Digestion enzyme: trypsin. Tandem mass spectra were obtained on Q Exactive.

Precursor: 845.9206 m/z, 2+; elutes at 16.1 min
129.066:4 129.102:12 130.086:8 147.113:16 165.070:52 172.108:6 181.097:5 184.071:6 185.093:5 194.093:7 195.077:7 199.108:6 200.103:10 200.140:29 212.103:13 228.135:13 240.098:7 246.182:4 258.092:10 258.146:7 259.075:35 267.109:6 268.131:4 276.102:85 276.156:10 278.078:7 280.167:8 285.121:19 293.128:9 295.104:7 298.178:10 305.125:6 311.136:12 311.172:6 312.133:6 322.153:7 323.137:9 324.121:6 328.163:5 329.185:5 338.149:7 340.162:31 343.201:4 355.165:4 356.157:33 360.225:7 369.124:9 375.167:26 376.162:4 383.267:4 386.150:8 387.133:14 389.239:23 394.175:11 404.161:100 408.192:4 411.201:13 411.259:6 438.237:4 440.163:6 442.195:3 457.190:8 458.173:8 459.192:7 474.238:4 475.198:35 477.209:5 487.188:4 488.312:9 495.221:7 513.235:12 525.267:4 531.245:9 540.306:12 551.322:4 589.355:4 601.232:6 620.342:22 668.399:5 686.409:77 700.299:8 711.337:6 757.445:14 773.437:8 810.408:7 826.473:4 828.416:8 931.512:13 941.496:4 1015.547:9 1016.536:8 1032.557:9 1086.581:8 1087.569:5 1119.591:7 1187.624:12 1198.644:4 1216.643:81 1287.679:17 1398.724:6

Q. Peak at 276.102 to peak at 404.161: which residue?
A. The residue matching the gap of 128.059 is glutamine (Q), residue mass 128.059.

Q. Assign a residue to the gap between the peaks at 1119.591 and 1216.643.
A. Here the gap is 97.052, a match for proline (P) with its residue mass of 97.053.

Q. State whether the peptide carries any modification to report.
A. Yes, the peptide carries oxidation on M1.

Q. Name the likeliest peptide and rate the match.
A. {"M(ox)QQAPSTSSAPTVLEK": "99%"}

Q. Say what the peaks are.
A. 129.102 -> y1-H2O | 130.086 -> y1-NH3 | 147.113 -> y1 | 172.108 -> internal QA-CO | 181.097 -> internal PT-H2O | 185.093 -> internal PS | 199.108 -> internal PT | 200.103 -> internal QA | 212.103 -> b2-CH4SO | 258.092 -> b2-H2O | 258.146 -> y2-H2O | 259.075 -> b2-NH3 | 276.102 -> b2 | 276.156 -> y2 | 280.167 -> internal PTV-H2O | 298.178 -> internal PTV | 328.163 -> internal QQA | 340.162 -> b3-CH4SO | 376.162 -> a3 | 386.150 -> b3-H2O | 387.133 -> b3-NH3 | 389.239 -> y3 | 404.161 -> b3 | 411.201 -> b4-CH4SO | 411.259 -> internal PTVL | 457.190 -> b4-H2O | 458.173 -> b4-NH3 | 475.198 -> b4 | 488.312 -> y4 | 531.245 -> internal PSTSSA | 540.306 -> internal PTVLE | 589.355 -> y5 | 668.399 -> y6-H2O | 686.409 -> y6 | 757.445 -> y7 | 826.473 -> y8-H2O | 931.512 -> y9 | 1032.557 -> y10 | 1119.591 -> y11 | 1198.644 -> y12-H2O | 1216.643 -> y12 | 1287.679 -> y13 | 1398.724 -> y14-NH3

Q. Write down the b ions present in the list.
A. b2, b3 and b4.